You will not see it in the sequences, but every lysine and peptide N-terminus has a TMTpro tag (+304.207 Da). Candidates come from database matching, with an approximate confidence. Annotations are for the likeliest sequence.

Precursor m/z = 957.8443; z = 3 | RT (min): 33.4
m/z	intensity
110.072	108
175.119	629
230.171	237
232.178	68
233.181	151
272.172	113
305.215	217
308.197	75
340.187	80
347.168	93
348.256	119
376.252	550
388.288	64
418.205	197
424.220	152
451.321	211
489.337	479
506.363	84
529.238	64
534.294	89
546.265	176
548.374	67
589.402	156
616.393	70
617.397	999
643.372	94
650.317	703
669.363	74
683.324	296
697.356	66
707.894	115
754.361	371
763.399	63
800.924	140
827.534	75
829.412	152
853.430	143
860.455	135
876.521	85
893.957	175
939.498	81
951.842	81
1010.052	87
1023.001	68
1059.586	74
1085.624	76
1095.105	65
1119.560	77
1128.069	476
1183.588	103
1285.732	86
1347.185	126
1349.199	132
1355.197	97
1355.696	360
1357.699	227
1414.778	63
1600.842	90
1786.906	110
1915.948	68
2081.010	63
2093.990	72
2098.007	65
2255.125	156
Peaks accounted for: y1 175.12, y3 347.17, y4 418.21, y5 546.27, y6 683.32, y7 754.36, y8 853.43, y9 1285.73, y9++ 643.37, y10 1414.78, y10++ 707.89, y12 1600.84, y12++ 800.92, y14 1786.91, y14++ 893.96, y15 1915.95, y16++ 1023.00, y18 2255.13, y18++ 1128.07, b1 376.25, b2 489.34, b3 617.40, b5 827.53, b7 1085.62, b13++ 1010.05, b14++ 1059.59, b15++ 1095.11, b20++ 1349.20, y5-NH3 529.24, y18-NH3++ 1119.56, y19-NH3++ 1183.59, a1 348.26, a3 589.40, parent-H2O+++ 951.84, int(PLE) 340.19, immonium H 110.07, whole tag 305.22
Peptide: ALQPLEEGEGEEKVAHQAGDR, probability 0.99
Mods: only the fixed ones
Intensity explained: 65%
Bonds covered: 16 of 20
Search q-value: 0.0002

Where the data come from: The biological source of the sample is Mus musculus. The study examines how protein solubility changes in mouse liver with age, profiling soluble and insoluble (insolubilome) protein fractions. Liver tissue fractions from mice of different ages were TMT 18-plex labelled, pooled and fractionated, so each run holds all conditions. Sample conditions: run type: fraction series; material: liver; fraction: 22. The enzyme used for digestion was trypsin. Fragmentation: HCD; instrument: Orbitrap Exploris 480.